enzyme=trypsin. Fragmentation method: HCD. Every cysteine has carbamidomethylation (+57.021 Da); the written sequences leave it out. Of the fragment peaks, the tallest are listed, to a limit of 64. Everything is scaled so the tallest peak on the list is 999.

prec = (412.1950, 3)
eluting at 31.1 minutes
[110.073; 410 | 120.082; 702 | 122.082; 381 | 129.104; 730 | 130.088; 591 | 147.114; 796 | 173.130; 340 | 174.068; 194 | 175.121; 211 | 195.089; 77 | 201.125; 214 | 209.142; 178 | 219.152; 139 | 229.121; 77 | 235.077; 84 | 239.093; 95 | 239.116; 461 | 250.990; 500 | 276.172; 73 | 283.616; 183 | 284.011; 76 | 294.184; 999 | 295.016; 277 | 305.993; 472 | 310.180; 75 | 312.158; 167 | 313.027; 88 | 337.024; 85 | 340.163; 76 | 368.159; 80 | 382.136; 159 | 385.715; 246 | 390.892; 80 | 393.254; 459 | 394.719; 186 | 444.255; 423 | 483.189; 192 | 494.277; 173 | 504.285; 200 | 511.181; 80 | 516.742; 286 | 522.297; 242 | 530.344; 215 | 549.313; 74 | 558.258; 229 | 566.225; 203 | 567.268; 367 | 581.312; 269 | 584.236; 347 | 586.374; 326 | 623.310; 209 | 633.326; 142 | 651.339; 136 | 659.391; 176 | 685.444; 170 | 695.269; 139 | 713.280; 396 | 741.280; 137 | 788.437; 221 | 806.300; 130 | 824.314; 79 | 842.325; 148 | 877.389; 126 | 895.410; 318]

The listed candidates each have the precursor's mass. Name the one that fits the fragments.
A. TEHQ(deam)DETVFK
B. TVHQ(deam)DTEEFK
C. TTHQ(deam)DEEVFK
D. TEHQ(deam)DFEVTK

Pick C, TTHQ(deam)DEEVFK.

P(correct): 0.99
Marked peaks: imm(H) (110.073) | imm(F) (120.082) | y1-H2O (129.104) | y1-NH3 (130.088) | y1 (147.114) | int. EV-CO (201.125) | int. EV (229.121) | int. TH (239.116) | y2-H2O (276.172) | b5-H2O++ (283.616) | y2 (294.184) | b3 (340.163) | int. THQ(deam) (368.159) | y3 (393.254) | int. THQ(deam)D (483.189) | y4-H2O (504.285) | int. HQ(deam)DE (511.181) | y8++ (516.742) | y4 (522.297) | y9-H2O++ (558.258) | b5-H2O (566.225) | y9++ (567.268) | b5 (584.236) | y5-H2O (633.326) | y5 (651.339) | b6-H2O (695.269) | b6 (713.280) | b7-H2O (824.314) | b7 (842.325) | y7 (895.410)